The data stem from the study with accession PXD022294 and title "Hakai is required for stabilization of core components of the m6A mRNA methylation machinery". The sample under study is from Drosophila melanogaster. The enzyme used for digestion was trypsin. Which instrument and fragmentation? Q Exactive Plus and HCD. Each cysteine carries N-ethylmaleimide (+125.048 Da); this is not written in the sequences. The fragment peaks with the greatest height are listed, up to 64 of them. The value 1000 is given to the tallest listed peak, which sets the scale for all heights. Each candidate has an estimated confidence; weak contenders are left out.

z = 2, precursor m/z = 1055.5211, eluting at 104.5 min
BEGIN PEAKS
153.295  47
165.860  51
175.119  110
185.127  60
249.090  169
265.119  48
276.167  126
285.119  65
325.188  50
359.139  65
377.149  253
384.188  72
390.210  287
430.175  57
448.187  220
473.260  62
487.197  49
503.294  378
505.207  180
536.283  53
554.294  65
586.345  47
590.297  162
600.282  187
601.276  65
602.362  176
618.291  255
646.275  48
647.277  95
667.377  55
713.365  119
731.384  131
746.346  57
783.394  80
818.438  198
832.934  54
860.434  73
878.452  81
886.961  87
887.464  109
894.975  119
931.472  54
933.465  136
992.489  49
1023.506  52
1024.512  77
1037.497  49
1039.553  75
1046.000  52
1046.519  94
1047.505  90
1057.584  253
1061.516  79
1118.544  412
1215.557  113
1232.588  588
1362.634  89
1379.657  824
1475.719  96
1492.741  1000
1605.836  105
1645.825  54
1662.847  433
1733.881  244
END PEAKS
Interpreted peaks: 175.119 (y1+ +R); 276.167 (y2+ +T); 390.210 (y3+ +N); 503.294 (y4+ +L); 602.362 (y5+ +V); 818.438 (y7+ +SE); 933.465 (y8+ +D); 1061.516 (y9+ +Q); 1118.544 (y10+ +G); 1232.588 (y11+ +N); 1379.657 (y12+ +F); 1492.741 (y13+ +L); 1605.836 (y14+ +I); 1662.847 (y15+ +G); 1733.881 (y16+ +A); 931.472 (y17++ +Q); 249.090 (b2+ +M[Oxidation]T); 377.149 (b3+ +Q); 448.187 (b4+ +A); 505.207 (b5+ +G); 618.291 (b6+ +I); 731.384 (b7+ +L); 878.452 (b8+ +F); 992.489 (b9+ +N); 1215.557 (y11-NH3+); 1362.634 (y12-NH3+); 1475.719 (y13-NH3+); 1645.825 (y15-NH3+); 359.139 (b3-H2O+); 384.188 (b4-CH4SO+); 430.175 (b4-H2O+); 487.197 (b5-H2O+); 554.294 (b6-CH4SO+); 600.282 (b6-H2O+); 667.377 (b7-CH4SO+); 713.365 (b7-H2O+); 860.434 (b8-H2O+); 590.297 (a6+); 1046.519 (precursor-H2O++)
Best hit: M[Oxidation]TQAGILFNGQDSEVLNTR - secure
Modified residues: oxidation on M1
Formula: C88H144N26O32S
Precursor error: +5.5 ppm
Bond coverage: 16 of 18
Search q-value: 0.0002
Precursor neutral mass: 2109.028 Da
Order taken from the database: M1-T2, S13-E14